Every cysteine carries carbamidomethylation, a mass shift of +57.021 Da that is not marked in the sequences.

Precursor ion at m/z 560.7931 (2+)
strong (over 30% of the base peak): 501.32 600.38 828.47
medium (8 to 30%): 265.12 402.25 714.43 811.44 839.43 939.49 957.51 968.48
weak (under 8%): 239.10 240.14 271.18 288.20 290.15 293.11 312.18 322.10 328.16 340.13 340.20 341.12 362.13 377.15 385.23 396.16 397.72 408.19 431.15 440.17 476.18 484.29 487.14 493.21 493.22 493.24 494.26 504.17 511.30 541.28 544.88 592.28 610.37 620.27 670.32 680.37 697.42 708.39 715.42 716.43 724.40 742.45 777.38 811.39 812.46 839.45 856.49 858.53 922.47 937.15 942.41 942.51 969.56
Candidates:
1. YENNVVNIR (confidence 99%)
Monoisotopic mass: 1119.5673 Da
Precursor error: +3.9 ppm
Interpreted peaks:
265.12,a(2)
271.18,y(2)-NH3
288.20,y(2)
293.11,b(2)
328.16,internal-NNV
385.23,y(3)-NH3
402.25,y(3)
484.29,y(4)-NH3
501.32,y(4)
504.17,b(4)-NH3
592.28,a(5)
600.38,y(5)
620.27,b(5)
714.43,y(6)
811.44,y(7)-NH3
828.47,y(7)
939.49,y(8)-H2O
957.51,y(8)

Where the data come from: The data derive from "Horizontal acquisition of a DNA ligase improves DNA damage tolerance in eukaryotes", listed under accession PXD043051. The sample originates from Adineta vaga. Proteins were digested with trypsin. Instrument of acquisition: timsTOF Pro.